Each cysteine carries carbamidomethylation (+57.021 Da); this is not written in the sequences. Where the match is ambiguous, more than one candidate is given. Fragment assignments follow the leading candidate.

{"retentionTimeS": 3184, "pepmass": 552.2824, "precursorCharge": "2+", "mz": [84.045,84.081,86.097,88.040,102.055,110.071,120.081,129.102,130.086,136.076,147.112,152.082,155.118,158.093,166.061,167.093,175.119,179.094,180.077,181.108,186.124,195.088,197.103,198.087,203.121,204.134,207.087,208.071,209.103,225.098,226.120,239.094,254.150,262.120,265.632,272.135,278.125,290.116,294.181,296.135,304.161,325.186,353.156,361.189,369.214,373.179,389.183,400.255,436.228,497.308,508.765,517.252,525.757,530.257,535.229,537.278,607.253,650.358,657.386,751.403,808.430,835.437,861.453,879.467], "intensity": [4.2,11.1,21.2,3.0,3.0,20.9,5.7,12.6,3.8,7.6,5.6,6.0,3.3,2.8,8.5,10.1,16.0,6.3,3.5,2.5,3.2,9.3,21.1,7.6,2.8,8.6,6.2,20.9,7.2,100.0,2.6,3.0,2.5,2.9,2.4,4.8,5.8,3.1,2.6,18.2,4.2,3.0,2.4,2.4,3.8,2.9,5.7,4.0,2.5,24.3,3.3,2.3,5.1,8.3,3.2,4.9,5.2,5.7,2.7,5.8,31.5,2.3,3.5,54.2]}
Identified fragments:
| m/z | ion |
|---|---|
| 175.119 | y1 |
| 436.228 | y3 |
| 537.278 | y4 |
| 650.358 | y5 |
| 751.403 | y6 |
| 808.430 | y7 |
| 879.467 | y8 |
| 508.765 | y9++ |
| 225.098 | b2 |
| 296.135 | b3 |
| 353.156 | b4 |
| 158.093 | y1-NH3 |
| 272.135 | y2-NH3 |
| 861.453 | y8-H2O |
| 207.087 | b2-H2O |
| 278.125 | b3-H2O |
| 197.103 | a2 |
| 181.108 | internal-HA-CO |
| 209.103 | internal-HA |
| 262.120 | internal-FN |
| 86.097 | imm. L/I |
| 110.071 | imm. H |
| 120.081 | imm. F |
What it could be:
* SHAGTLTFNR [near certain]
Error: -1.5 ppm | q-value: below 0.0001 | Observed mass: 1102.550 Da | Order not fixed by the main ion series: F8-N9

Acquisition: Source species: Glycine max. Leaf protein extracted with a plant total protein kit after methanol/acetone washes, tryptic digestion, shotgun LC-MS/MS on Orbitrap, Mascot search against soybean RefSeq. Recorded for this sample: material: leaf; setting: growth chamber, vermiculite; time: 28 days after planting. Protease used: trypsin. What were the spectra measured on? Q Exactive HF.